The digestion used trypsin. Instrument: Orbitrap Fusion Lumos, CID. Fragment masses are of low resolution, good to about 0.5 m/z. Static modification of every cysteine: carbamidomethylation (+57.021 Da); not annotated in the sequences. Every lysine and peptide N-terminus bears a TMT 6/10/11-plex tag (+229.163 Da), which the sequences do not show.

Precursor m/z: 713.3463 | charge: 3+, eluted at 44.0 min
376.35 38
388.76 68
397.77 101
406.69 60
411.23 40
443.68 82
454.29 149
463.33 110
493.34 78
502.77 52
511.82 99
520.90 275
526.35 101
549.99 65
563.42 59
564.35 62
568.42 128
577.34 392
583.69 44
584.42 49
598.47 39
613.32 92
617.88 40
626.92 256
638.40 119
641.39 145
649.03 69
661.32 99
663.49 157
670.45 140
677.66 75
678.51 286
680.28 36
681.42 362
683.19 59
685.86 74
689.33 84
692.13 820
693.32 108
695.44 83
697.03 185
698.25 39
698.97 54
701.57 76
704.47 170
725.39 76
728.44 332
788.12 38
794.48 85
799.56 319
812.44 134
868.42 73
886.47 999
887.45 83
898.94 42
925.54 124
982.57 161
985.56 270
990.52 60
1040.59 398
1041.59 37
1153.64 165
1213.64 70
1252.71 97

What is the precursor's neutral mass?
Mass (neutral) 2137.017 Da, computed as (m/z − 1.00728) × 3.

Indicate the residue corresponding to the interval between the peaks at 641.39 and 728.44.
The gap comes to 87.05. The residue that fits is serine (S), residue mass 87.03.

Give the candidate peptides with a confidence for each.
SSSM(+15.99)SSIDLVSASDDVHR
Confidence: 0.99

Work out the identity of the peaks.
411.23 is y3+; 526.35 is y4+; 641.39 is y5+; 728.44 is y6+; 799.56 is y7+; 886.47 is y8+; 985.56 is y9+; 493.34 is y9++; 1213.64 is y11+; 638.40 is b4+; 725.39 is b5+; 812.44 is b6+; 925.54 is b7+; 1040.59 is b8+; 520.90 is b8++; 1153.64 is b9+; 577.34 is b9++; 1252.71 is b10+; 626.92 is b10++; 670.45 is b11++; 982.57 is b17++; 598.47 is y11-H2O++; 794.48 is b6-H2O+; 568.42 is b9-H2O++; 617.88 is b10-H2O++; 697.03 is b12-H2O++; 376.35 is a2+; 463.33 is a3+; 887.45 is y8+ isotope; 1041.59 is b8+ isotope